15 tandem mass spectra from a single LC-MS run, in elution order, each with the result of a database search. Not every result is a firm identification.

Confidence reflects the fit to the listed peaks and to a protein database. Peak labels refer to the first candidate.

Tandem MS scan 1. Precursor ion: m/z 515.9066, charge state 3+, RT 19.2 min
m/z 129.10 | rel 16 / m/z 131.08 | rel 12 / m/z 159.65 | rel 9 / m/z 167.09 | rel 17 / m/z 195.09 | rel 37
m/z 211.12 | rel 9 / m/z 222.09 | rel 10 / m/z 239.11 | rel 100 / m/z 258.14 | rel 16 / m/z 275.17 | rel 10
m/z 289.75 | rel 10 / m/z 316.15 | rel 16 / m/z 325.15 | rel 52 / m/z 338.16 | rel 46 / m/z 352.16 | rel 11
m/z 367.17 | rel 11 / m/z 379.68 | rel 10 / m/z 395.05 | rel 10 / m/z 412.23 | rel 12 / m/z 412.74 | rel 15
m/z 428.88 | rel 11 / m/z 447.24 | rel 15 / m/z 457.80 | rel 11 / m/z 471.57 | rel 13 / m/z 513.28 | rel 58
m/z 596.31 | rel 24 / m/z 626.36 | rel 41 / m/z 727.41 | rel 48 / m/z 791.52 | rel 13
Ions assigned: 275.17 = y2 | 412.23 = y3 | 513.28 = y4 | 626.36 = y5 | 727.41 = y6 | 412.74 = y7(2+) | 239.11 = b2 | 129.10 = y1-18 | 258.14 = y2-17 | 447.24 = y8-98(2+) | 211.12 = a2 | 367.17 = internal-THQ
Hits:
  THSAGTS(ph)PTITHQK (confidence 90%)
  THS(ph)AGTSPTITHQK (confidence 5%)
Positional isomers that this scan does not fully resolve.

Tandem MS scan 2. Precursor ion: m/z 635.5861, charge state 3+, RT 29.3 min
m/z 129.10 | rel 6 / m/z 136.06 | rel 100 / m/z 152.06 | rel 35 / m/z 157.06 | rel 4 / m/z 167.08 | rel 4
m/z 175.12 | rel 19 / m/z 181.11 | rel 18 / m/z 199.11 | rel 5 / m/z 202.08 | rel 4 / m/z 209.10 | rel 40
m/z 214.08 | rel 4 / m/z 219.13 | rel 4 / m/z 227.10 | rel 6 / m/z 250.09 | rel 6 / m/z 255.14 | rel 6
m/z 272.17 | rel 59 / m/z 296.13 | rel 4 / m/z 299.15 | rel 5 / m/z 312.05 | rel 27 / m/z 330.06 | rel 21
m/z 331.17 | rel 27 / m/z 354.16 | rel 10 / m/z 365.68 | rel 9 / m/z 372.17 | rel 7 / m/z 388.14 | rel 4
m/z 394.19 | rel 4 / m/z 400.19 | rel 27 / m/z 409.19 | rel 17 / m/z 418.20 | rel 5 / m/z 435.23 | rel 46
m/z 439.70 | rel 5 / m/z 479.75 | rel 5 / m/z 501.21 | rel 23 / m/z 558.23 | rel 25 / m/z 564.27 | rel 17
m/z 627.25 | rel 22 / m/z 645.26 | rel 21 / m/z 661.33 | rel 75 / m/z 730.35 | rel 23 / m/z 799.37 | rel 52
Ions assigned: 175.12 = y1 | 272.17 = y2 | 435.23 = y3 | 564.27 = y4 | 661.33 = y5 | 331.17 = y5(2+) | 209.10 = b2 | 372.17 = b3 | 501.21 = b4 | 558.23 = b5 | 645.26 = b6 | 255.14 = y2-17 | 730.35 = y6-98 | 365.68 = y6-98(2+) | 409.19 = y7-98(2+) | 354.16 = b3-18 | 627.25 = b6-18 | 181.11 = a2 | 199.11 = internal-PE-28 | 202.08 = internal-NS | 227.10 = internal-PE
Hits:
  HAYEGSSSGNSS(ph)PEYPR (confidence 95%)

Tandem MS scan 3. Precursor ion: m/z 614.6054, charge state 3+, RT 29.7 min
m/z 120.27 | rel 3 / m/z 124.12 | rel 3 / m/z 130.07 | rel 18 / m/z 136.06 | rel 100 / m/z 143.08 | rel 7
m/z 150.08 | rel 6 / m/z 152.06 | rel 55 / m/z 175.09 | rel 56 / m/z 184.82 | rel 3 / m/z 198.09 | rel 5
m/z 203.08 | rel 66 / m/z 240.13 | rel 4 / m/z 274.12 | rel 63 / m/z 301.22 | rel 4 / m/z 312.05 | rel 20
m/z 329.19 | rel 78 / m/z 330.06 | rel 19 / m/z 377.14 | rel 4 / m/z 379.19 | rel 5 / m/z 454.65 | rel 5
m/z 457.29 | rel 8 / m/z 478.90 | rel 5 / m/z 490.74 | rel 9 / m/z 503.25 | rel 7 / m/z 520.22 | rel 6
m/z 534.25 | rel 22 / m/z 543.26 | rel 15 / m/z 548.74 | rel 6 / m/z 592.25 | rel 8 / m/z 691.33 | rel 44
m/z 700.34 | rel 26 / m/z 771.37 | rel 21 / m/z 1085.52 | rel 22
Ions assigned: 329.19 = y3 | 457.29 = y4 | 548.74 = y10(2+) | 592.25 = y11(2+) | 203.08 = b2 | 274.12 = b3 | 379.19 = y7-98(2+) | 1085.52 = y11-98 | 543.26 = y11-98(2+) | 700.34 = y15-98(2+) | 771.37 = y17-98(2+) | 175.09 = a2 | 143.08 = internal-AA
Hits:
  MAAAGGTVSGPSS(ph)AC(cam)KPGR (confidence 65%)
  MAAAGGTVSGPS(ph)SAC(cam)KPGR (confidence 25%)
  MAAAGGTVS(ph)GPSSAC(cam)KPGR (confidence 10%)
Positional isomers that this scan does not fully resolve.

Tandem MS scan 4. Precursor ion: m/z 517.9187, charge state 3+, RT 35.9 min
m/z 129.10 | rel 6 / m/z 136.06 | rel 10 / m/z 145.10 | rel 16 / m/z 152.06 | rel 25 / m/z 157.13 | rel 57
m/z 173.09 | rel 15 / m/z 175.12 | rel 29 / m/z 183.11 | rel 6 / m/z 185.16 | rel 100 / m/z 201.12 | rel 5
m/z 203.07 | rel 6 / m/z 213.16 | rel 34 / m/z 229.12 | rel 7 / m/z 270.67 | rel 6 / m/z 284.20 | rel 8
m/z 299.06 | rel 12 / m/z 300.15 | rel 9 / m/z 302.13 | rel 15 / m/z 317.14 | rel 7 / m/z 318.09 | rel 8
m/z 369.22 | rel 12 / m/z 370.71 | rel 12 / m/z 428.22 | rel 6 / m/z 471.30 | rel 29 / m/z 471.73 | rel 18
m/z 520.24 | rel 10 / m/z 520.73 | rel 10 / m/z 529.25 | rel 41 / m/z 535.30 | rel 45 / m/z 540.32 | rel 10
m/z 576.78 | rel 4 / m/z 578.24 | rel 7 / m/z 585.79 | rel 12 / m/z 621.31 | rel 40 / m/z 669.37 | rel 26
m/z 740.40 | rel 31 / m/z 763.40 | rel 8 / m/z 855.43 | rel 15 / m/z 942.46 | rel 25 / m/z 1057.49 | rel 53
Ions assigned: 175.12 = y1 | 471.30 = y4 | 578.24 = y10(2+) | 213.16 = b2 | 284.20 = b3 | 540.32 = y5-98 | 270.67 = y5-98(2+) | 669.37 = y6-98 | 740.40 = y7-98 | 370.71 = y7-98(2+) | 855.43 = y8-98 | 428.22 = y8-98(2+) | 942.46 = y9-98 | 471.73 = y9-98(2+) | 1057.49 = y10-98 | 529.25 = y10-98(2+) | 585.79 = y11-98(2+) | 621.31 = y12-98(2+) | 185.16 = a2 | 201.12 = internal-ID-28 | 203.07 = internal-DS | 229.12 = internal-ID | 300.15 = internal-AID | 318.09 = internal-DSD
Hits:
  VIAIDSDAES(ph)PAKR (confidence 99%)

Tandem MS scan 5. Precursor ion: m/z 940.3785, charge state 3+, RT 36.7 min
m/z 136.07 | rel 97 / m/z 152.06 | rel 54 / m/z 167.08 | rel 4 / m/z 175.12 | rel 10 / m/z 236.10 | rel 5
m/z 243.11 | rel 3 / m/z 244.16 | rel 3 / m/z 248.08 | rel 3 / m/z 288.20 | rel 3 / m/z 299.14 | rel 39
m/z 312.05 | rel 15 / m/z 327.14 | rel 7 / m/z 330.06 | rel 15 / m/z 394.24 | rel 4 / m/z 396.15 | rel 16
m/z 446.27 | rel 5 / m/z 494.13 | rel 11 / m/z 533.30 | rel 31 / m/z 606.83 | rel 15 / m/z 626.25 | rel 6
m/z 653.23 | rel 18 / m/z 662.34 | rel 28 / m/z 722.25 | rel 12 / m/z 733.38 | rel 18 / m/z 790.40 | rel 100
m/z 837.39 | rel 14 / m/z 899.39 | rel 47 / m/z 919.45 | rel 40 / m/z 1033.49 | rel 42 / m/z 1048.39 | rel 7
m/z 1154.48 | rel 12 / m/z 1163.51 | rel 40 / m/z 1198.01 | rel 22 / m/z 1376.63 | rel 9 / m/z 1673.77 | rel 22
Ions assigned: 175.12 = y1 | 288.20 = y2 | 446.27 = y4 | 533.30 = y5 | 662.34 = y6 | 733.38 = y7 | 790.40 = y8 | 919.45 = y9 | 1033.49 = y10 | 1376.63 = y13 | 1673.77 = y16 | 837.39 = y16(2+) | 1163.51 = y21(2+) | 327.14 = b2 | 494.13 = b3 | 722.25 = b11(2+) | 1154.48 = y21-18(2+) | 1198.01 = y22-98(2+) | 396.15 = b3-98 | 653.23 = b5-98 | 1048.39 = b8-98 | 299.14 = a2 | 243.11 = internal-NQ
Hits:
  YYS(ph)PC(cam)EEHPAETNQNEGAESGTIR (confidence 99%)

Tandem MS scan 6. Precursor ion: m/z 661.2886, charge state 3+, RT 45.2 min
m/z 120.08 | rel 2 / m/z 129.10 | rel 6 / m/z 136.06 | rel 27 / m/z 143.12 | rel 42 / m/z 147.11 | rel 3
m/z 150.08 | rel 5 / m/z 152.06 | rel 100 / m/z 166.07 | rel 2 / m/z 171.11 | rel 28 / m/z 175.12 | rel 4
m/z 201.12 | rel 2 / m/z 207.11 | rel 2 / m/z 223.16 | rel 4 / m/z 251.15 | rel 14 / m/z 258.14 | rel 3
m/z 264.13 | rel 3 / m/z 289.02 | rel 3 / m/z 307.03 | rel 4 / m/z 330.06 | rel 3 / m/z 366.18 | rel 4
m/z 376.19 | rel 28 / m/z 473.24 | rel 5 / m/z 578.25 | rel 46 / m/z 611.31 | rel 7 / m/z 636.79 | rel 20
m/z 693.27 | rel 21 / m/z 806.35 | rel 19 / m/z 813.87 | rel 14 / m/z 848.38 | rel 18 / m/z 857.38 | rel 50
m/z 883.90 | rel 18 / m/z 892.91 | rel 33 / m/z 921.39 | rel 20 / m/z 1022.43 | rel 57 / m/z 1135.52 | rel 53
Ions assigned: 175.12 = y1 | 376.19 = y3 | 578.25 = y5 | 806.35 = y7 | 921.39 = y8 | 1022.43 = y9 | 1135.52 = y10 | 636.79 = y11(2+) | 171.11 = b2 | 258.14 = b3 | 813.87 = y15-98(2+) | 857.38 = y16-98(2+) | 892.91 = y17-98(2+) | 143.12 = a2 | 223.16 = internal-LH-28 | 251.15 = internal-LH | 366.18 = internal-DLH
Hits:
  VASGS(ph)DLHLTDIDSDSNR (confidence 95%)

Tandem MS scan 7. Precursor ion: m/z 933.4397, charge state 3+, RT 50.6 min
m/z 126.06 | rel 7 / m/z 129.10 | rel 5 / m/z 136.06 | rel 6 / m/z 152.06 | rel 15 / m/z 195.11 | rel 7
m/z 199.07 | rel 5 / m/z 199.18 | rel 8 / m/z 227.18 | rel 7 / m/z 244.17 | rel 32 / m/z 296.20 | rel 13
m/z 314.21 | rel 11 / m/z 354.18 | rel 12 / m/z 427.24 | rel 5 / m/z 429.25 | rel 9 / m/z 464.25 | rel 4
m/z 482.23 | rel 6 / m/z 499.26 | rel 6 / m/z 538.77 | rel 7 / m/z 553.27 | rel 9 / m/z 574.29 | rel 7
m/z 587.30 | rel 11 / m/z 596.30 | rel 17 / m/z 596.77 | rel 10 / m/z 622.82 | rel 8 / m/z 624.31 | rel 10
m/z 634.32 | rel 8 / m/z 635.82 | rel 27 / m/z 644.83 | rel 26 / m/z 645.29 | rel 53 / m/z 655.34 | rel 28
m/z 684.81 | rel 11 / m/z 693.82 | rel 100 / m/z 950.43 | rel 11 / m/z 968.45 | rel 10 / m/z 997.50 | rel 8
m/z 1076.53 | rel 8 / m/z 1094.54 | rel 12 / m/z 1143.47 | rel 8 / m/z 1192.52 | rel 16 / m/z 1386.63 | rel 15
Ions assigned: 244.17 = y2 | 429.25 = y4 | 655.34 = y6 | 1192.52 = y11 | 645.29 = y12(2+) | 1386.63 = y13 | 693.82 = y13(2+) | 227.18 = b2 | 314.21 = b3 | 129.10 = y1-18 | 1094.54 = y11-98 | 596.30 = y12-98(2+) | 644.83 = y13-98(2+) | 684.81 = y13-18(2+) | 296.20 = b3-18 | 427.24 = b4-18 | 199.18 = a2 | 195.11 = internal-PP | 354.18 = internal-PGAQ | 482.23 = internal-PGAQGA
Hits:
  LLSMPGAQGAAAAGSEPPPATTS(ph)PEGQPK (confidence 65%)
  LLSMPGAQGAAAAGSEPPPATT(ph)SPEGQPK (confidence 15%)
  LLSMPGAQGAAAAGSEPPPAT(ph)TSPEGQPK (confidence 10%)
Positional isomers that this scan does not fully resolve.

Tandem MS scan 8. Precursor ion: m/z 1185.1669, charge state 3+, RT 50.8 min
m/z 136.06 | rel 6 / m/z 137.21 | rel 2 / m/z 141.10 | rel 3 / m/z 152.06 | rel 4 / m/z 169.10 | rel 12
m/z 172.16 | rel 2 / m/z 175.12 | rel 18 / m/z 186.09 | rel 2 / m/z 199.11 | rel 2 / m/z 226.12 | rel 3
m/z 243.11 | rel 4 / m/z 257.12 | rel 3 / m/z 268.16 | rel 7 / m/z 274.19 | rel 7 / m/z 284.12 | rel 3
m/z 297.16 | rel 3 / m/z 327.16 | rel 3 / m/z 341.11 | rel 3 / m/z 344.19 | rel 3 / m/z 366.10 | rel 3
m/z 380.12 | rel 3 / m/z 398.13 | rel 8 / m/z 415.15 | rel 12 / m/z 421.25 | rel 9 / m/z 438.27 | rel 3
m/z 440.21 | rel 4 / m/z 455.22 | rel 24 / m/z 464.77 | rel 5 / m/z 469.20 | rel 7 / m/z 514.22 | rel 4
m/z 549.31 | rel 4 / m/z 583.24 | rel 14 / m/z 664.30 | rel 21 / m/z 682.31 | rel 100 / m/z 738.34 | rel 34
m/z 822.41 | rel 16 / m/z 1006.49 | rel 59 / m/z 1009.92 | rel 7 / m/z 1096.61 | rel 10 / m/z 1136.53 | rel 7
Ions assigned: 175.12 = y1 | 274.19 = y2 | 421.25 = y3 | 549.31 = y4 | 822.41 = y7 | 455.22 = y8(2+) | 1006.49 = y9 | 243.11 = b3 | 415.15 = b5 | 583.24 = b7 | 682.31 = b8 | 1136.53 = b12 | 398.13 = b5-17 | 664.30 = b8-18 | 141.10 = internal-PA-28 | 169.10 = internal-PA | 186.09 = internal-GQ | 199.11 = internal-PT | 226.12 = internal-QP | 257.12 = internal-QQ | 268.16 = internal-PAV | 284.12 = internal-DPA | 297.16 = internal-QPA | 327.16 = internal-PTQ | 366.10 = internal-PST(ph)
Hits:
  GGQGDPAVPTQQPADPST(ph)PEQQNS(ph)PSGSEQFVR (confidence 55%)
  GGQGDPAVPTQQPADPS(ph)TPEQQNS(ph)PSGSEQFVR (confidence 30%)
Positional isomers that this scan does not fully resolve.

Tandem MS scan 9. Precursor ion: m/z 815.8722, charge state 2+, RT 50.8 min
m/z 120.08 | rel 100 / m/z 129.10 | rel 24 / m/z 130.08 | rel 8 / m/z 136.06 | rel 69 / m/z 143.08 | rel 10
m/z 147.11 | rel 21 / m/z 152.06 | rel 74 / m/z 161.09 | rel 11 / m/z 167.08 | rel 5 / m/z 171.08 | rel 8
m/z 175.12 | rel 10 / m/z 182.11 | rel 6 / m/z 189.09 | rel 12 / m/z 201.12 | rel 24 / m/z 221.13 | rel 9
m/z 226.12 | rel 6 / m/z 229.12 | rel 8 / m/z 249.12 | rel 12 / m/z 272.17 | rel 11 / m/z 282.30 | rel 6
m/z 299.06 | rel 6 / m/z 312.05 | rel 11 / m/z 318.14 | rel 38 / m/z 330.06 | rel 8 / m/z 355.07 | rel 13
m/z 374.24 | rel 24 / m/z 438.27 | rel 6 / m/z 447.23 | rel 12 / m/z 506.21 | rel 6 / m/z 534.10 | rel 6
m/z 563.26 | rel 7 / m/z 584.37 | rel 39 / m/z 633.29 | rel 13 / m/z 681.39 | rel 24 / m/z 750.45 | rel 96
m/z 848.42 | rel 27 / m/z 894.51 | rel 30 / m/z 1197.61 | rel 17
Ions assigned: no assignments
Hits: no peptide assigned

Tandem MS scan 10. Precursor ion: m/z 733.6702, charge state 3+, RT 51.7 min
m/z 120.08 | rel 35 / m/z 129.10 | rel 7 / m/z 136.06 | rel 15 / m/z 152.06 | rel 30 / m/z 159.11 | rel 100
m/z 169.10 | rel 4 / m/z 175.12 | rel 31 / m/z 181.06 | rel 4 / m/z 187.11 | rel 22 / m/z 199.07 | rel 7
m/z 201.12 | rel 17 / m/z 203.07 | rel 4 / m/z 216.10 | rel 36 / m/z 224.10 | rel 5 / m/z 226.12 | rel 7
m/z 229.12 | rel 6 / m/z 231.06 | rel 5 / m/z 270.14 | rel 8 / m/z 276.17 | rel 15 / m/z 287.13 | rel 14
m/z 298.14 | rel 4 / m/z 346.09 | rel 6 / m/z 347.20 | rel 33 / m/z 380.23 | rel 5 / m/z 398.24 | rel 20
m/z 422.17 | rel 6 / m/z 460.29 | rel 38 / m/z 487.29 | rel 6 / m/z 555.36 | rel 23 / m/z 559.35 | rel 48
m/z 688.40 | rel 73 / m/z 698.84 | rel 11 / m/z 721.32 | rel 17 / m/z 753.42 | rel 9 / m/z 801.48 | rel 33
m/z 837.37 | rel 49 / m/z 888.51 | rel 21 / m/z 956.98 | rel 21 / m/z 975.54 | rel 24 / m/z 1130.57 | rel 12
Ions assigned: 175.12 = y1 | 276.17 = y2 | 347.20 = y3 | 460.29 = y4 | 559.35 = y5 | 688.40 = y6 | 801.48 = y7 | 888.51 = y8 | 975.54 = y9 | 216.10 = b2 | 287.13 = b3 | 1130.57 = y11-17 | 199.07 = b2-17 | 201.12 = internal-SL | 203.07 = internal-DS | 229.12 = internal-EV
Hits:
  SQATS(ph)PGQTNGDSSLEVLATR (confidence 75%)
  SQATSPGQT(ph)NGDSSLEVLATR (confidence 10%)
  SQAT(ph)SPGQTNGDSSLEVLATR (confidence 10%)
Positional isomers that this scan does not fully resolve.

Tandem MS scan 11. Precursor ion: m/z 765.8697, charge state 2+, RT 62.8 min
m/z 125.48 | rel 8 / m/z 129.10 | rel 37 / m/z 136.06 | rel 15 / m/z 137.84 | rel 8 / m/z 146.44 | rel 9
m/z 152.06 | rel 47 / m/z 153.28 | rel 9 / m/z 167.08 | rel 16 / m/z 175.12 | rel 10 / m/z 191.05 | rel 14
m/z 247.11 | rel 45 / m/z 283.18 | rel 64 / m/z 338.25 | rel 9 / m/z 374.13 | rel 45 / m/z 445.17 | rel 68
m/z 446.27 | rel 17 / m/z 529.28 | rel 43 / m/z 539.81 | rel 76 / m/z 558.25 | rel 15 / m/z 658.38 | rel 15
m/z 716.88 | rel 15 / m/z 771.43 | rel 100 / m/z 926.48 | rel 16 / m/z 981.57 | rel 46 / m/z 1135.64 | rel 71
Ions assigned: no assignments
Hits: not identified

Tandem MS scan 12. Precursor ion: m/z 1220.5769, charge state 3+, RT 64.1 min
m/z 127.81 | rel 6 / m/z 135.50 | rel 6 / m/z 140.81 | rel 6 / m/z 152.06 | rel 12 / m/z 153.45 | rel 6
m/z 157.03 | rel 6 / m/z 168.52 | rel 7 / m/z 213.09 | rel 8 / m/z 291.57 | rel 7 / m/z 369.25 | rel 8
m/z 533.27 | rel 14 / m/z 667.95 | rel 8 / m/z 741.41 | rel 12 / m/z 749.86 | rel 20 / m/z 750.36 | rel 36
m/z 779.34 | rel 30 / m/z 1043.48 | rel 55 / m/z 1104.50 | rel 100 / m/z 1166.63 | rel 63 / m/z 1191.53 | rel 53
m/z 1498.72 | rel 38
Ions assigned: 533.27 = y4 | 779.34 = y6 | 1104.50 = y9 | 1191.53 = y10 | 1498.72 = y13 | 749.86 = y13(2+) | 369.25 = b4 | 741.41 = b7 | 1166.63 = b11 | 213.09 = internal-PD
Hits:
  LAALKDEPQTVPDVPSFGES(ph)PPLSPIDMDTQER (confidence 60%)
  LAALKDEPQTVPDVPS(ph)FGESPPLSPIDMDTQER (confidence 30%)
Positional isomers that this scan does not fully resolve.

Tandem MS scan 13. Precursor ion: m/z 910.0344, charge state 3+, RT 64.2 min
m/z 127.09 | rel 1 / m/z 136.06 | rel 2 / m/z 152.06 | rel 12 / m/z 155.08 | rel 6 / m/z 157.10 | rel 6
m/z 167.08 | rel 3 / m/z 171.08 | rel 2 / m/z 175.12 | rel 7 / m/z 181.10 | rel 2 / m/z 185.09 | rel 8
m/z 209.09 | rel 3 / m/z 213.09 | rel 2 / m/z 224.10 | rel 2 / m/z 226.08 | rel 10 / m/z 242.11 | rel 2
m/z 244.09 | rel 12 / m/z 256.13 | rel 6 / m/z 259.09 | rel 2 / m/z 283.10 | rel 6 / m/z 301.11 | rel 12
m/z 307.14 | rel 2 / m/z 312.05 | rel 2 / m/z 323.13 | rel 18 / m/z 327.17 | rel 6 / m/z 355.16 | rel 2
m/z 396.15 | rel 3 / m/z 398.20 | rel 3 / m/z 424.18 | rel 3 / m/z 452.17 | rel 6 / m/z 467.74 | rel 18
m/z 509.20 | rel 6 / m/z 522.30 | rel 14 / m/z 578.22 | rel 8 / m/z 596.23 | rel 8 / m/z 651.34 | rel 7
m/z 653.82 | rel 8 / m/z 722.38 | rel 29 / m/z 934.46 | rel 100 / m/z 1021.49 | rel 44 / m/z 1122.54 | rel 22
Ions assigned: 175.12 = y1 | 522.30 = y4 | 651.34 = y5 | 722.38 = y6 | 934.46 = y8 | 467.74 = y8(2+) | 1021.49 = y9 | 1122.54 = y10 | 653.82 = y12(2+) | 209.09 = b2 | 323.13 = b3 | 452.17 = b4 | 509.20 = b5 | 596.23 = b6 | 578.22 = b6-18 | 181.10 = a2 | 424.18 = a4 | 127.09 = internal-GP-28 | 155.08 = internal-GP | 157.10 = internal-PS-28 | 167.08 = internal-PS-18 | 185.09 = internal-PS | 213.09 = internal-PD | 224.10 = internal-GPS-18 | 226.08 = internal-NE-18 | 242.11 = internal-GPS | 244.09 = internal-NE | 283.10 = internal-NEG-18 | 301.11 = internal-NEG
Hits:
  (pyro)-QPNEGSSS(ph)QEEEGPSTSPDAESLFR (confidence 45%)
  (pyro)-QPNEGSS(ph)SQEEEGPSTSPDAESLFR (confidence 35%)
  (pyro)-QPNEGS(ph)SSQEEEGPSTSPDAESLFR (confidence 10%)
  (pyro)-QPNEGSSSQEEEGPS(ph)TSPDAESLFR (confidence 5%)
Positional isomers that this scan does not fully resolve.

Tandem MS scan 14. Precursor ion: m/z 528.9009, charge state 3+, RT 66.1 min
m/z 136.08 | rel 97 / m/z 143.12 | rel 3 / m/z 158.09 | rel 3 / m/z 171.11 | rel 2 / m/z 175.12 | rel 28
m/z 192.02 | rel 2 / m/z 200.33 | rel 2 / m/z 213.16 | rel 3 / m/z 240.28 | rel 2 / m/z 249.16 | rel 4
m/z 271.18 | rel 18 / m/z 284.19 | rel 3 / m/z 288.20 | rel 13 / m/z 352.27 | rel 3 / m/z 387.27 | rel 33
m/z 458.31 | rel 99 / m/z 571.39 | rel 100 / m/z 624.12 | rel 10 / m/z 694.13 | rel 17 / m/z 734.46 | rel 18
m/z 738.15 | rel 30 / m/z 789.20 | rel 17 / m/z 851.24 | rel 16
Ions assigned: no assignments
Hits: none found

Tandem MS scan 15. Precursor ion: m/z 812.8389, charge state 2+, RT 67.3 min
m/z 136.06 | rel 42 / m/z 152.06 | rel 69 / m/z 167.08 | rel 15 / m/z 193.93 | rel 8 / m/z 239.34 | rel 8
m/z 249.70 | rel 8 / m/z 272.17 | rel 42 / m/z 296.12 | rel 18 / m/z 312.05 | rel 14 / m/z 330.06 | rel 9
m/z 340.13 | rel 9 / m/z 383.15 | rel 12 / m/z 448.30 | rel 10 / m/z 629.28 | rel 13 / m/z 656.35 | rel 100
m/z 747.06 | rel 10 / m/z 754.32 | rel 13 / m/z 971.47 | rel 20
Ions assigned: 272.17 = y2 | 754.32 = y6 | 340.13 = b3 | 656.35 = y6-98 | 629.28 = internal-PSESLD
Hits:
  (pyro)-QMPSESLDPAFS(ph)PR (confidence 60%)

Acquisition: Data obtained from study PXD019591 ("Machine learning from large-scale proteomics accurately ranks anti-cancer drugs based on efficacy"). Sample organism: Homo sapiens. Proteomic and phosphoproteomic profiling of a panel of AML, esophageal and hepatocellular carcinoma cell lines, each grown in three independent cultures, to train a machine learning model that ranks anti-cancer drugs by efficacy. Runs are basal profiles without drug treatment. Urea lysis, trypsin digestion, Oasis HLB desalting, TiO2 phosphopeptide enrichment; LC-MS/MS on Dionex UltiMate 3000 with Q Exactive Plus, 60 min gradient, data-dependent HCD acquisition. Digestion protease: trypsin. The experiment used Q Exactive Plus as its mass spectrometer.